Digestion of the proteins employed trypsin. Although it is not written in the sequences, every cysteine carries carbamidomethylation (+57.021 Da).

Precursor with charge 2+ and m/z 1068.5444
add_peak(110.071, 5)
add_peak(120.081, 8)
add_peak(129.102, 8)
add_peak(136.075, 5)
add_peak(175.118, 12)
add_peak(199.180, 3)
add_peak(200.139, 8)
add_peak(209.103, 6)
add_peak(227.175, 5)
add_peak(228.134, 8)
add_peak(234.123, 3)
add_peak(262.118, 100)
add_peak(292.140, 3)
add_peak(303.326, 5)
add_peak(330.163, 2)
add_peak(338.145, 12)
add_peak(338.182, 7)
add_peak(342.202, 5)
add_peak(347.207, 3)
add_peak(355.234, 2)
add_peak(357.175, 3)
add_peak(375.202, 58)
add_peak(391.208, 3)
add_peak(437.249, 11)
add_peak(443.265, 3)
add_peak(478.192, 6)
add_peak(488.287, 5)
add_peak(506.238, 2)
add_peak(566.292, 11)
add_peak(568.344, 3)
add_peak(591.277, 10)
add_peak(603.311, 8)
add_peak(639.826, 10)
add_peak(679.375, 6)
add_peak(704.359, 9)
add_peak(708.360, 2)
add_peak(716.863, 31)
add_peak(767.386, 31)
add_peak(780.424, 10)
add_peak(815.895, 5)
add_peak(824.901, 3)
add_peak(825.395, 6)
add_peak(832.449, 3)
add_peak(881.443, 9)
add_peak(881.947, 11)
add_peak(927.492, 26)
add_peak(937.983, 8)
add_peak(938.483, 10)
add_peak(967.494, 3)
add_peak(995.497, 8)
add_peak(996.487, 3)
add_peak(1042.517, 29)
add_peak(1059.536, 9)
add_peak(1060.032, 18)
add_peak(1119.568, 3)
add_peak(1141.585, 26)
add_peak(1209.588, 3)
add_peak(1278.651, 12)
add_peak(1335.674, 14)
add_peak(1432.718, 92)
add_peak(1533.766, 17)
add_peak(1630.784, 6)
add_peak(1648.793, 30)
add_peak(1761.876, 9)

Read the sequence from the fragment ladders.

A precursor at m/z 1068.5444 with charge 2+ means a neutral mass of 2135.074 Da.

y-ion ladder, read starting at the C-terminus, from H2O plus a proton (19.018):
y1 175.118: +156.100 = R
y2 338.182: +163.064 = Y
y3 437.249: +99.067 = V
y4 566.292: +129.043 = E
y5 679.375: +113.083 = L/I
y6 780.424: +101.049 = T
y7 927.492: +147.068 = F
y8 1042.517: +115.025 = D
y9 1141.585: +99.068 = V
y10 1278.651: +137.066 = H
y11 1335.674: +57.023 = G
y12 1432.718: +97.044 = P
y13 1533.766: +101.048 = T
y14 1648.793: +115.027 = D
y15 1761.876: +113.083 = L/I
Spacing between the final y ion and MH+: 374.21 = residues left unassigned

From a start of one proton (1.007), the b ions read from the N-terminal end:
b2 262.118: +261.111 = possibly F + N
b3 375.202: +113.084 = L/I
b4 488.287: +113.085 = L/I
b5 603.311: +115.024 = D
b6 704.359: +101.048 = T
b? 995.497: +291.138 = possibly Q + Y
b? 1209.588: +214.091 = possibly D + V

So far the sequence reads (261.111 Da)LLDTPGHVDFTLEVYR, with masses in place of the unread parts. Read L as L or I.

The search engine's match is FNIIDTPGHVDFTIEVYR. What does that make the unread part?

261.111 Da is FN, whose residues add up to 261.111.
Total: 2135.069 Da calculated, 2135.074 Da from the precursor.

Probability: 99%
What each peak is:
* 262.118 = b2
* 1432.718 = y12
* 375.202 = b3
* 716.863 = y12++
* 767.386 = y13++
* 1648.793 = y14
* 1042.517 = y8
* 927.492 = y7
* 1141.585 = y9
* 1060.032 = p-NH3++
* 1533.766 = y13
* 1335.674 = y11
* 1278.651 = y10
* 175.118 = y1
* 881.947 = y15++ M+1
* 437.249 = y3
* 566.292 = y4
* 780.424 = y6
* 639.826 = y10++
* 938.483 = y16++ M+1
* 1059.536 = p-H2O++
* 1761.876 = y15
* 881.443 = y15++
* 704.359 = b6
* 995.497 = b9
* 120.081 = imm(F)
* 228.134 = internal NI
* 603.311 = b5
* 200.139 = internal NI-CO
* 937.983 = y16++
* 338.182 = y2
* 679.375 = y5
* 1630.784 = y14-H2O
* 825.395 = y14++ M+1
* 136.075 = imm(Y)
* 815.895 = y14-H2O++
* 110.071 = imm(H)
* 227.175 = internal II
* 488.287 = b4
* 342.202 = internal IID
* 824.901 = y14++
* 967.494 = a9
* 199.180 = internal II-CO
* 234.123 = a2
* 292.140 = internal PGH
* 1209.588 = b11
* 391.208 = internal PGHV
* 347.207 = a3
* 506.238 = internal PGHVD
* 330.163 = internal IDT